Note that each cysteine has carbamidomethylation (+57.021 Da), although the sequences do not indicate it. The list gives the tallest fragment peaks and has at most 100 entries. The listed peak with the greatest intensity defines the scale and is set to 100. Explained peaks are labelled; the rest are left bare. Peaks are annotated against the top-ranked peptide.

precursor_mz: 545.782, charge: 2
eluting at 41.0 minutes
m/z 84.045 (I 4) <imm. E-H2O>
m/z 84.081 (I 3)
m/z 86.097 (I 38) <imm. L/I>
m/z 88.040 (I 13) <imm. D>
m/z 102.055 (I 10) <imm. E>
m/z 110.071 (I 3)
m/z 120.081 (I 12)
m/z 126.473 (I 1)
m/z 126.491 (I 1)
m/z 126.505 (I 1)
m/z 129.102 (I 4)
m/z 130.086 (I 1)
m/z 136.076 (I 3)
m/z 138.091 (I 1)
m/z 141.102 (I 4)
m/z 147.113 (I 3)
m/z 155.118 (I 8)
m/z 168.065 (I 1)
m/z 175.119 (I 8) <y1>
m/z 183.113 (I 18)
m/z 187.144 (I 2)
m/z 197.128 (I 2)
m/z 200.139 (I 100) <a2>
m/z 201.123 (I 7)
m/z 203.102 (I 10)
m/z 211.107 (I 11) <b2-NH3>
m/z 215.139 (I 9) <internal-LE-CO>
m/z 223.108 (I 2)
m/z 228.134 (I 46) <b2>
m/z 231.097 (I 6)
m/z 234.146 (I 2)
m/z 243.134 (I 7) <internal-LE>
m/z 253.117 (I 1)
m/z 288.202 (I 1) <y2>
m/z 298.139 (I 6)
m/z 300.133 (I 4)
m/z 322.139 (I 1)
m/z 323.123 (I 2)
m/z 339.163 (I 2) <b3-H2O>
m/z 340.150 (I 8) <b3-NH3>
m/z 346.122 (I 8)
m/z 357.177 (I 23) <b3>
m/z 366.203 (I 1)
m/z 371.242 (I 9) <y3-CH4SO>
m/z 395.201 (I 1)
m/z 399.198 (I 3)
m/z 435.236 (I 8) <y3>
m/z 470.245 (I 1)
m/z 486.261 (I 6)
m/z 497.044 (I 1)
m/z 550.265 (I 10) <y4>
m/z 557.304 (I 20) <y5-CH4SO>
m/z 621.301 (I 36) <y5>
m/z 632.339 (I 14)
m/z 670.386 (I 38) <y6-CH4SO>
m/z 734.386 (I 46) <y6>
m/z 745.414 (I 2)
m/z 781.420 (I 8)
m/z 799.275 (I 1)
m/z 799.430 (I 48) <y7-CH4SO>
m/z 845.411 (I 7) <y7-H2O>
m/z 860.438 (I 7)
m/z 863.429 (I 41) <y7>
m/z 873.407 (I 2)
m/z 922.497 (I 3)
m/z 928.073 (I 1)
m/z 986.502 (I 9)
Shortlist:
1) NLELADM(ox)IR, firm
Formula: C45H79N13O16S; Calculated monoisotopic mass: 1089.5488 Da; Intensity explained: 75%; Bonds covered: 7 of 8; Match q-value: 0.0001; Protein: Cytoskeleton assembly control protein SLA2 (SMACR_05400, A0A8S8ZMF4); Residues: 497-505; Precursor neutral mass: 1089.549 Da

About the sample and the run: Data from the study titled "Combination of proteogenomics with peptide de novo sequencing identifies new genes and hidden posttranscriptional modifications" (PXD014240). Species: Sordaria macrospora. Sample details: strain: R19027 (wild type); genotype: wild type; genome: PRJNA391581; material: mycelium; time: 7 days; medium: BMM liquid medium; method: trypsin digestion, pH 8. The protease used was trypsin.